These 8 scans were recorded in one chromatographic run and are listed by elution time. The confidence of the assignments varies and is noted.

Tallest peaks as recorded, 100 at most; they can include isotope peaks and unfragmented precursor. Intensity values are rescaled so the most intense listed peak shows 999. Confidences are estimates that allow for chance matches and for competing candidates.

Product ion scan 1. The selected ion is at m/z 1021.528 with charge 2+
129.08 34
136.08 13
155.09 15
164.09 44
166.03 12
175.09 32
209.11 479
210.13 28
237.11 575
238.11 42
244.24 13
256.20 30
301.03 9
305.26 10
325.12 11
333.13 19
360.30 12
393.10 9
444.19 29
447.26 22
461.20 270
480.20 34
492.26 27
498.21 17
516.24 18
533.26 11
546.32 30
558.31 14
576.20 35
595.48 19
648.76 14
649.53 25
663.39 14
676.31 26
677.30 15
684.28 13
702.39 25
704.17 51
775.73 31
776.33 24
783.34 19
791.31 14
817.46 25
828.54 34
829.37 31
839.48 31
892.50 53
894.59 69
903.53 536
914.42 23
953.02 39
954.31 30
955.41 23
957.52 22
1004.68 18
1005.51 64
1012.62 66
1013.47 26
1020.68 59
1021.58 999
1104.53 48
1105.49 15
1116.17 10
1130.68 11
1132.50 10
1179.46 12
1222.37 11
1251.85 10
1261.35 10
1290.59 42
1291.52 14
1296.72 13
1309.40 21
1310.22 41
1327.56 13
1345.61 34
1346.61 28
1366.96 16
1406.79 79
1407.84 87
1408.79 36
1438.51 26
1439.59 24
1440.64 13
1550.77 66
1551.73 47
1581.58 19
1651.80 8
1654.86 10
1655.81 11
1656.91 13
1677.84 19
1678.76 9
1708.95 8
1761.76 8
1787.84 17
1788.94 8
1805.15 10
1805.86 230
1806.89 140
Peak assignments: y1-18 (129.08) | immonium Y (136.08) | a2 (209.11) | b2 (237.11) | y3 (360.30) | y4-17 (444.19) | y4 (461.20) | b5 (492.26) | y5-18 (558.31) | y5 (576.20) | y6 (677.30) | y7 (791.31) | y8 (892.50) | y16-18^2 (894.59) | y16^2 (903.53) | y17^2 (953.02) | y9 (1005.51) | precursor-18^2 (1012.62) | y10 (1104.53) | y10+i (1105.49) | b10-18 (1132.50) | y11 (1290.59) | y11+i (1291.52) | y13 (1550.77) | y13+i (1551.73) | b14 (1581.58) | y16-18 (1787.84) | y16-18+i (1788.94) | y16 (1805.86) | y16+i (1806.89)
Rank 1: HVPGTPYWVITNTN(deam)TGRK
Conf.: strong, 95%
Also possible: n/a
Theoretical neutral mass: 2041.0381 Da
Share of listed intensity explained: 54%
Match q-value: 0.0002
Precursor neutral mass: 2041.041 Da
Order not fixed by the main ion series: P3-T5, P6-Y7, G16-K18

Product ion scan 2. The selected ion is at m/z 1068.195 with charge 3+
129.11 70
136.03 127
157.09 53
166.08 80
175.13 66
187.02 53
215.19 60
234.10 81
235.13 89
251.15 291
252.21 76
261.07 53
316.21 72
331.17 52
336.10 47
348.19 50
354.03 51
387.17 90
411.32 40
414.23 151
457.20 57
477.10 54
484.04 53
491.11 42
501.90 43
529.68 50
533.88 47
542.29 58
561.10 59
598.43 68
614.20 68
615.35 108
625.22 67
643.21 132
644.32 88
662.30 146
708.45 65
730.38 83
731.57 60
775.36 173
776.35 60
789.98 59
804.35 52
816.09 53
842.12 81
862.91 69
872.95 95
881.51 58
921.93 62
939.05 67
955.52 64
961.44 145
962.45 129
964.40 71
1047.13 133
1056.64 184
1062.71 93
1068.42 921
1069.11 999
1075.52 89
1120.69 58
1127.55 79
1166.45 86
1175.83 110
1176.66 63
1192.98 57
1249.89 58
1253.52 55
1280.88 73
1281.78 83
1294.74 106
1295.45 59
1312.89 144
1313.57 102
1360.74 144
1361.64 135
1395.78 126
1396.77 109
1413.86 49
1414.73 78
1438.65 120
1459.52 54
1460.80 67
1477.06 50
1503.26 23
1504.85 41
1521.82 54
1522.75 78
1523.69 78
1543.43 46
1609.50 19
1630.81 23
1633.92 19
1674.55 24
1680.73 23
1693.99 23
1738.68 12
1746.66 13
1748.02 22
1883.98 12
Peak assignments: immonium Y (136.03) | y1-18 (157.09) | y1 (175.13) | b2 (251.15) | b3 (414.23) | b4 (542.29) | a5 or b16^3 (615.35) | b5-18 (625.22) | b5 (643.21) | y6 (662.30) | y13^2 (730.38) | y7 (775.36) | y7+i (776.35) | b16^2 (921.93) | a8 (955.52) | y8 (961.44) | y9-18 or b19-17^2 (1056.64) | y23^2 (1280.88) | y12 (1360.74) | y12+i (1361.64) | b12-18 (1438.65) | y26^2 (1477.06)
Rank 1: LHYQTPN(deam)KSEQEGTEVGQTLWLTTDVAR
Conf.: very weak, 35%
Also possible: LHYQTPNKSEQ(deam)EGTEVGQTLWLTTDVAR - very weak, 20%; LHYQTPNKSEQEGTEVGQ(deam)TLWLTTDVAR - very weak, 15%; LHYQTPNKSEQEGTEVGQTLWLTTDVAR isolated at M+1 - very weak, 5%
Precursor neutral mass: 3201.563 Da

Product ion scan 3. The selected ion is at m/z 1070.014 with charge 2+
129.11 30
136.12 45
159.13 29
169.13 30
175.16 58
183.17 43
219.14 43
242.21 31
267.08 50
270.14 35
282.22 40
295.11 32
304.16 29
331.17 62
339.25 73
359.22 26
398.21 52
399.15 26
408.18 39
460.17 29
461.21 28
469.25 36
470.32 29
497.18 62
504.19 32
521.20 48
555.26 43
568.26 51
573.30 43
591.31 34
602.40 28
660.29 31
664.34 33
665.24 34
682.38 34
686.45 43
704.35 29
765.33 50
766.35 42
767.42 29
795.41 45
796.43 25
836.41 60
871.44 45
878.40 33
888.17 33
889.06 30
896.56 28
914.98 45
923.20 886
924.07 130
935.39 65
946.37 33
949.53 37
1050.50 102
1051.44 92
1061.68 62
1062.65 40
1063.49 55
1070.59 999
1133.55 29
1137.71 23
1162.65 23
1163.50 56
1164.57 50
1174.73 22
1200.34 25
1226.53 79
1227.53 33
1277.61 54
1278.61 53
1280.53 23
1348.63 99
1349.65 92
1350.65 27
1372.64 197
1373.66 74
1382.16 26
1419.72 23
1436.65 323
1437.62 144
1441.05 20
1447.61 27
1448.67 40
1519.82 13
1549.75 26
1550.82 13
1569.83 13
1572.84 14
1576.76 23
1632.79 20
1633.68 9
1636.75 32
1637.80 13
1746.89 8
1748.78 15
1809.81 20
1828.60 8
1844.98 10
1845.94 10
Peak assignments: immonium W (159.13) | y1 (175.16) | a2 (267.08) | b2 (295.11) | y5 (664.34) | y6 (765.33) | y7 (836.41) | y18^2 (923.20) | y8 (949.53) | y9 (1050.50) | y10 (1163.50) | y10+i (1164.57) | y12 (1349.65) | y12+i (1350.65) | y13 (1448.67) | y15 (1576.76)
Rank 1: YMPNGGAVAN(deam)ITLATSESWR
Conf.: strong, 85%
Also possible: YMPN(deam)GGAVANITLATSESWR - very weak, 5%
Theoretical neutral mass: 2138.0103 Da
Share of listed intensity explained: 26%
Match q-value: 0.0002
Precursor neutral mass: 2138.013 Da
Order not fixed by the main ion series: Y1-M2, P3-G5, G6-A7, A9-N10, S16-W19

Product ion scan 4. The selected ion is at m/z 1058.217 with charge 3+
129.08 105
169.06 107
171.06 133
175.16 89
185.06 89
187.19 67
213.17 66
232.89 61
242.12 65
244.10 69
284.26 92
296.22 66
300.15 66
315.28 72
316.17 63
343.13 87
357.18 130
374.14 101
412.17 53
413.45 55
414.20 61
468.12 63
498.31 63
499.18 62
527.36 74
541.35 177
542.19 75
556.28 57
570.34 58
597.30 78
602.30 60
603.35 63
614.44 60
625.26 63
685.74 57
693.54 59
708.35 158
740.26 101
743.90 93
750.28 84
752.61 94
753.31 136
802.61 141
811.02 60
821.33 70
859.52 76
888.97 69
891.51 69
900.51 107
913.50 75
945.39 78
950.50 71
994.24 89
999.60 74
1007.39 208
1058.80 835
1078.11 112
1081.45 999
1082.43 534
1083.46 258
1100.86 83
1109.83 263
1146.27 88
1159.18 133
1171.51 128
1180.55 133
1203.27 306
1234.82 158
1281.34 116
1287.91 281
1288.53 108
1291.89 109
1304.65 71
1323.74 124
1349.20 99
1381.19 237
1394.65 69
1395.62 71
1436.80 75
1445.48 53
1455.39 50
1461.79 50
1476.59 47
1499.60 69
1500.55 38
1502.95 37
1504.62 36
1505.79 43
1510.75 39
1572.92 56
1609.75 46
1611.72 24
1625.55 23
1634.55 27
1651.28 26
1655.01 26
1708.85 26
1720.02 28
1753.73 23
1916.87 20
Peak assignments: y1-18 (129.08) | b2 (171.06) | b3 (284.26) | y3-18 (357.18) | b4 (412.17) | b5 (527.36) | y5 (603.35) | y11^2 (625.26) | y22^3 (802.61) | y8 (1007.39) | y20^2 (1109.83) | y22^2 (1203.27) | y24^2 (1287.91) | y25^2 (1323.74) | y26^2 (1381.19) | y27^2 (1445.48) | y13 (1461.79) | b15 (1499.60) | b15+i (1500.55)
Rank 1: VALQDAGLSVSDIDDVILVGGQTRM(ox)PMVQ(deam)K
Conf.: very weak, 20%
Also possible: VALQDAGLSVSDIDDVILVGGQ(deam)TRM(ox)PMVQK - very weak, 10%
Precursor neutral mass: 3171.629 Da

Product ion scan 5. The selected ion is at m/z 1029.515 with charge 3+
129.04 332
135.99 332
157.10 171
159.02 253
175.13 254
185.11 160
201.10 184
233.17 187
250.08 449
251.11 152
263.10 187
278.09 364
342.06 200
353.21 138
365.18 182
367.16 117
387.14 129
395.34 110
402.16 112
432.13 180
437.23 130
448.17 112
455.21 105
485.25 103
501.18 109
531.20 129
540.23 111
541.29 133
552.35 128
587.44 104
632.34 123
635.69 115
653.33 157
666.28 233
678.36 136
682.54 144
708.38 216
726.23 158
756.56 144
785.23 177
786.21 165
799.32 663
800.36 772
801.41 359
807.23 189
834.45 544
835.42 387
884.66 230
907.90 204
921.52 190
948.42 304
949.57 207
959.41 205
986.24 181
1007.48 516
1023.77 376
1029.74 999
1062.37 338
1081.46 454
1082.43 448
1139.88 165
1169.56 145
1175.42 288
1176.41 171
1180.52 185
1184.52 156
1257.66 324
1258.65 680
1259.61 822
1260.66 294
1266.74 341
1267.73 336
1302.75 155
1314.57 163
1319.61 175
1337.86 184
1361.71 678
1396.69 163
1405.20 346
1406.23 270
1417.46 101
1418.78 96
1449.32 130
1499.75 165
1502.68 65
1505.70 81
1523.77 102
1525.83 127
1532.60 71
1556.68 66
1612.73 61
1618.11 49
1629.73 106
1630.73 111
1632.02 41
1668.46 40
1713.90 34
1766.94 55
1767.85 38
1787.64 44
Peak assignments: immonium Y (135.99) | a2 or y1-18 (157.10) | y1 (175.13) | b2 (185.11) | y3 (437.23) | y4 (552.35) | y5 (666.28) | b7-18 (726.23) | y7 (834.45) | y8 (948.42) | y8+i (949.57) | y9 (1062.37) | y10 (1175.42) | y10+i (1176.41) | b24-18^2 (1258.65) | y12 (1417.46) | y13 (1532.60) | y14-17 (1612.73) | y14 (1629.73) | y14+i (1630.73) | y15-17 (1713.90) | y16 (1787.64)
Rank 1: IAIM(ox)QNGEVVQVGTPDEIINNPANDYVR isolated at M+1
Conf.: weak, 45%
Also possible: IAIM(ox)QNGEVVQVGTPDEILNNPANDYVR isolated at M+1 - weak, 45%
Precursor neutral mass: 3085.523 Da (M+1 peak)

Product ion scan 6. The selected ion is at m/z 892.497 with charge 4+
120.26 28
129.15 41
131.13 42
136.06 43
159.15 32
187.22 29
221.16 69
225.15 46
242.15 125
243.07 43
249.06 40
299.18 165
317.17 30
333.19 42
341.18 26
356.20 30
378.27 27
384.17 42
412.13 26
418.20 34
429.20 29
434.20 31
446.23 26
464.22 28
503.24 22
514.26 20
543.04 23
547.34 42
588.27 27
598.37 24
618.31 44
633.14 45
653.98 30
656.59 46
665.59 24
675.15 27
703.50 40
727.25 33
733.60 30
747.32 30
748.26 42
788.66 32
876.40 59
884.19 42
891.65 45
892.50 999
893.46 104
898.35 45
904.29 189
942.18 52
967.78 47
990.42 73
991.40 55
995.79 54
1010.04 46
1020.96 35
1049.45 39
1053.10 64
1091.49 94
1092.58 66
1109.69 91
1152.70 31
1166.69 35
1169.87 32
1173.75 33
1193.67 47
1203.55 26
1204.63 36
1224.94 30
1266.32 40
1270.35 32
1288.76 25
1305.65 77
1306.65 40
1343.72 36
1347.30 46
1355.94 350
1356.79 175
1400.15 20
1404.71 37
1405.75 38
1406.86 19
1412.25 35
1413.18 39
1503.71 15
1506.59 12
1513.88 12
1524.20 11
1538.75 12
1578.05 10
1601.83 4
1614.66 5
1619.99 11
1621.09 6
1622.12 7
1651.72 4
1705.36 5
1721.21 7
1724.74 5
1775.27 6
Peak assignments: no assignments
Rank 1: not identified
Precursor neutral mass: 3565.959 Da

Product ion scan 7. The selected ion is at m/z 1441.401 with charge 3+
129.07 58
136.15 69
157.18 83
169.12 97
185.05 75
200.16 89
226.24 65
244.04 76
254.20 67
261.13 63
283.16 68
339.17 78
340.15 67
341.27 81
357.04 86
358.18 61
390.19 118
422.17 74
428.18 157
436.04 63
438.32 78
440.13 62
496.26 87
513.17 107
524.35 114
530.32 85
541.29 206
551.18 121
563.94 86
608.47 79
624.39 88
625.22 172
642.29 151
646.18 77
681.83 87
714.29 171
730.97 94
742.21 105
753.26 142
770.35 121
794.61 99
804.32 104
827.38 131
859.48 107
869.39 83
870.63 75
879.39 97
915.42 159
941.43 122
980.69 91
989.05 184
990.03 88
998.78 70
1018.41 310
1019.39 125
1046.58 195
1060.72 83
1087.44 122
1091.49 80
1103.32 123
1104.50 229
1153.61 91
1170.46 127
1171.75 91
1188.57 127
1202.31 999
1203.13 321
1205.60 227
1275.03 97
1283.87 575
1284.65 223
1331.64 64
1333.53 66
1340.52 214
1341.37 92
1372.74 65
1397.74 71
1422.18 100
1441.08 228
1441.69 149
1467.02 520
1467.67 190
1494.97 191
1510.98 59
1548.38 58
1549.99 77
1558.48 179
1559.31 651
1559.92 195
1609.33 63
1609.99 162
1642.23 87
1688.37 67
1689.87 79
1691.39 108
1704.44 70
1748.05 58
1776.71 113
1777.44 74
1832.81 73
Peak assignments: y1-18 (129.07) | immonium Y (136.15) | a2 (157.18) | b2 (185.05) | y3-17 (244.04) | y3 (261.13) | y4 (390.19) | b4 (428.18) | b5 (541.29) | b6-18 (624.39) | b6-17 (625.22) | b6 (642.29) | b7-17 (753.26) | b7 (770.35) | y7 (804.32) | b8 (827.38) | y16^2 (915.42) | b9 (941.43) | y17^2 (989.05) | y9 (1018.41) | y9+i (1019.39) | y18^2 (1046.58) | b10-17 (1087.44) | y19^2 (1103.32) | b10 (1104.50) | y20^2 (1153.61) | b11-17 (1188.57) | y21^2 (1202.31) | b11 (1205.60) | y22^2 (1283.87) | y23^2 (1340.52) | b13-17 (1372.74) | y26^2 (1467.02) | y28-18^2 (1549.99) | y29^2 (1609.33) | y31^2 (1748.05) | y32^2 (1776.71)
Rank 1: AIENLTQGNYTPSPGVIYPTLDFLQEQSLITIREEEGGK isolated at M+1
Conf.: moderate, 70%
Also possible: n/a
Precursor neutral mass: 4321.181 Da (M+1 peak)

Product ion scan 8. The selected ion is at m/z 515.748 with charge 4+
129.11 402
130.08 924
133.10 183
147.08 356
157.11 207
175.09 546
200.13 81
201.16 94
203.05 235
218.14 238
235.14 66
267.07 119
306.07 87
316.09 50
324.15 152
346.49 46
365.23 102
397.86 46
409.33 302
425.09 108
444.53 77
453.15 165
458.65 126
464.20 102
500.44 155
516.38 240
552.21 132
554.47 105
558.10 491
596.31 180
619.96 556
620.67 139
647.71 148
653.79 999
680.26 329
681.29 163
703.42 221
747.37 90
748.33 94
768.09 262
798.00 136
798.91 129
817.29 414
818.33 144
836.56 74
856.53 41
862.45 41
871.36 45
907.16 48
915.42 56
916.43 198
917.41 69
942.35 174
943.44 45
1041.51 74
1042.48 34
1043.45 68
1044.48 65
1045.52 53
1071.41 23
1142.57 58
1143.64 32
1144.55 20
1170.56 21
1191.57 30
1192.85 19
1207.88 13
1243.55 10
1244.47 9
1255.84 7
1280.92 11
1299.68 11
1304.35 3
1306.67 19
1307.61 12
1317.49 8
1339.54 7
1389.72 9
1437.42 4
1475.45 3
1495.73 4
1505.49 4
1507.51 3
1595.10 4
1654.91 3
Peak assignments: y1-18 (129.11) | y1-17 (130.08) | y1 (147.08) | a2 (175.09) | y2-18 (200.13) | y2-17 (201.16) | b2 (203.05) | y2 (218.14) | y3 (365.23) | y10^3 (397.86) | y7^2 (409.33) | y8^2 (458.65) | y4 (464.20) | y14^3 (558.10) | y10^2 (596.31) | y16^3 (619.96) | y11^2 (653.79) | y6 (680.26) | y6+i (681.29) | y12^2 (703.42) | y13^2 (768.09) | y7 (817.29) | y7+i (818.33) | y14^2 (836.56) | y8 (916.43) | y8+i (917.41) | y10 (1191.57) | b11 (1243.55) | b11+i (1244.47) | y11 (1306.67) | y11+i (1307.61)
Rank 1: TTGEHEVS(fo)FQVHSEVFAK
Conf.: strong, 90%
Also possible: n/a
Theoretical neutral mass: 2058.9647 Da
Share of listed intensity explained: 68%
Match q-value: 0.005
Precursor neutral mass: 2058.963 Da
Order not fixed by the main ion series: G3-E4, F9-Q10, S13-E14

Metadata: Peptides were generated by digestion with trypsin. Fragmentation by HCD; spectra measured on Orbitrap Fusion. Fragments were measured at unit resolution, so match them within 0.5 m/z.